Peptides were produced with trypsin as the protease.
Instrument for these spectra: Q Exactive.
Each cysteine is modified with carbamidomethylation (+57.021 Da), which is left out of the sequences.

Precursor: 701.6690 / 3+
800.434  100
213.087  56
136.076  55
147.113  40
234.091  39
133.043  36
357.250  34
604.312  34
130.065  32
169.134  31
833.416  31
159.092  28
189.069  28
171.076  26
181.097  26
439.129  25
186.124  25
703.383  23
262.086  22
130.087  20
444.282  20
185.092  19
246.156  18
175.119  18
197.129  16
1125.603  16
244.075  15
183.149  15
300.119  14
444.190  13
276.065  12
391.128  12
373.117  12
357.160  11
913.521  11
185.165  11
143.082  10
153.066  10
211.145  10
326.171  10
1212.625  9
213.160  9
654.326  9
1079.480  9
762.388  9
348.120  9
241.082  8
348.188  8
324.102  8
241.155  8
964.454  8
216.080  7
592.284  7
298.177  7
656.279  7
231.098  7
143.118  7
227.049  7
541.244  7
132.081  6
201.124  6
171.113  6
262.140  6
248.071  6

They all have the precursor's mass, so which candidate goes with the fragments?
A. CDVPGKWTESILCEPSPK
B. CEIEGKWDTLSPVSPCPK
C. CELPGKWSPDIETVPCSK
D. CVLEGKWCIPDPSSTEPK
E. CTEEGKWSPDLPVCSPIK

E, CTEEGKWSPDLPVCSPIK. Ion types: b and y; matched: 2 for A, 1 for B, 1 for C, 1 for D and 11 for E.

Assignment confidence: confident
Matched peaks: y1-NH3 130.087; a1 133.043; y1 147.113; imm. W 159.092; internal-PV-CO 169.134; internal-LP-CO 183.149; internal-SP 185.092; internal-GK 186.124; internal-PV 197.129; internal-LP 211.145; internal-PD 213.087; internal-TE 231.098; a2 234.091; b2-H2O 244.075; internal-CS 248.071; b2 262.086; internal-SPI 298.177; internal-SPD 300.119; internal-PDL 326.171; internal-PVC 357.160; y3 357.250; b3-H2O 373.117; b3 391.128; internal-PVCS 444.190; y4 444.282; internal-PVCSP 541.244; y5 604.312; internal-PVCSPI 654.326; y6 703.383; y7 800.434; y8 913.521; y10 1125.603; y11 1212.625